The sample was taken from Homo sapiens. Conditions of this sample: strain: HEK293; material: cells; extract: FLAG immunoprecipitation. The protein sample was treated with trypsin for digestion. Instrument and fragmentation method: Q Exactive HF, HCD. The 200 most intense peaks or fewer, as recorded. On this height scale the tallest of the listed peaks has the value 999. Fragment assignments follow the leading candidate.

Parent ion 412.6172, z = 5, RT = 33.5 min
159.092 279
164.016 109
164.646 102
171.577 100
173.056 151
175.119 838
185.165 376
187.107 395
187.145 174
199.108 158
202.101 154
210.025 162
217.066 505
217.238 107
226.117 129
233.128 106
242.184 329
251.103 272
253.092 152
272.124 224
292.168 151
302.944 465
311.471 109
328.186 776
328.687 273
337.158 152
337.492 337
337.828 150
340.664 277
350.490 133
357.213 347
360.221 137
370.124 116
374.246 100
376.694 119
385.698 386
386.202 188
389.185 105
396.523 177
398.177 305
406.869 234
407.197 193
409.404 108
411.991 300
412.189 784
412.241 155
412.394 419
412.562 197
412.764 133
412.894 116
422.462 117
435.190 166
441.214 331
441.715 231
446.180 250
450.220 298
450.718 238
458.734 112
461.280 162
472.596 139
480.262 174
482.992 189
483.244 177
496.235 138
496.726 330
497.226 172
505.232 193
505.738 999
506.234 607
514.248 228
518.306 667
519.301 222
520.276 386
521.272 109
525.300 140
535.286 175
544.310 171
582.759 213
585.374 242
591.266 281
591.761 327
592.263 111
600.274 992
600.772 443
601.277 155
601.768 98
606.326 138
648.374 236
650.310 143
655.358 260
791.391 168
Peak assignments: 175.119 y1, 374.246 y3, 461.280 y4, 518.306 y5, 655.358 y6, 328.186 y6++, 385.698 y7++, 450.220 y8++, 514.248 y9++, 600.274 y11++, 242.184 b2, 357.213 b3, 520.276 b4, 648.374 b5, 376.694 y7-H2O++, 441.214 y8-H2O++, 505.738 y9-NH3++, 591.266 y11-H2O++, 591.761 y11-NH3++, 173.056 internal-GD, 253.092 internal-DH, 272.124 internal-VGD, 535.286 internal-KDYK, 328.687 y6++ iso1, 386.202 y7++ iso1, 441.715 y8-H2O++ iso1, 450.718 y8++ iso1, 592.263 y11-NH3++ iso1, 600.772 y11++ iso1, 601.277 y11++ iso2
Peptide: LKDYKLVGDQEDHGSAKR
Probability: 99%
PTMs: none; Molecular formula: C88H143N27O30; Mass error: +0.1 ppm; Bond coverage: 13 of 17; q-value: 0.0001; Neutral mass: 2058.050 Da; Order not shown by the fragments: L1-K2, L6-V7, G8-D9, A16-K17